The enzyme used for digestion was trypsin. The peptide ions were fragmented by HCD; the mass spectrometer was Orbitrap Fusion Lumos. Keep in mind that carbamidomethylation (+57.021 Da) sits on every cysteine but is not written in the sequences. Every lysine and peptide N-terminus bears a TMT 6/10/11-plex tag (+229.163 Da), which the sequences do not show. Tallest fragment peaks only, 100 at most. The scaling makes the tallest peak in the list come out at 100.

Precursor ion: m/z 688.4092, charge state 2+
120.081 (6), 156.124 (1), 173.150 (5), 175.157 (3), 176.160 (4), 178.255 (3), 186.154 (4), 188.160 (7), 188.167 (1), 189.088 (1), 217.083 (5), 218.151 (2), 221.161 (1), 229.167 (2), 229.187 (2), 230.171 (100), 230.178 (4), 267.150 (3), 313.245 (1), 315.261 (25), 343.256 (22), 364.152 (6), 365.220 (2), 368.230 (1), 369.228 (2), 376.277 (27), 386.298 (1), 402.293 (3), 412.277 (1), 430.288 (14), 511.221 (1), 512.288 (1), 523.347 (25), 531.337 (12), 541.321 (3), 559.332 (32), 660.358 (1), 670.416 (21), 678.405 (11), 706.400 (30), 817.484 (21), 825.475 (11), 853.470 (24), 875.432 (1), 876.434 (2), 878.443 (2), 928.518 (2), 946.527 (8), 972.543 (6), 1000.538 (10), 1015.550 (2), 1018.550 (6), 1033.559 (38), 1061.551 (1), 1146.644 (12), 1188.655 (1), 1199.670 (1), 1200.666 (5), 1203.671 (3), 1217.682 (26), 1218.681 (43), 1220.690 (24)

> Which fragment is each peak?
376.277 y1 | 523.347 y2 | 670.416 y3 | 817.484 y4 | 946.527 y5 | 1033.559 y6 | 343.256 b1 | 430.288 b2 | 559.332 b3 | 706.400 b4 | 853.470 b5 | 1000.538 b6 | 928.518 y5-H2O | 1015.550 y6-H2O | 412.277 b2-H2O | 541.321 b3-H2O | 315.261 a1 | 402.293 a2 | 531.337 a3 | 678.405 a4 | 825.475 a5 | 972.543 a6 | 189.088 SE-CO internal | 217.083 SE internal | 364.152 SEF internal | 511.221 SEFF internal | 120.081 F immonium | 230.171 whole tag

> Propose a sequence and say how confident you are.
ISEFFFK (secure)

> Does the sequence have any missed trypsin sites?
Count: 0.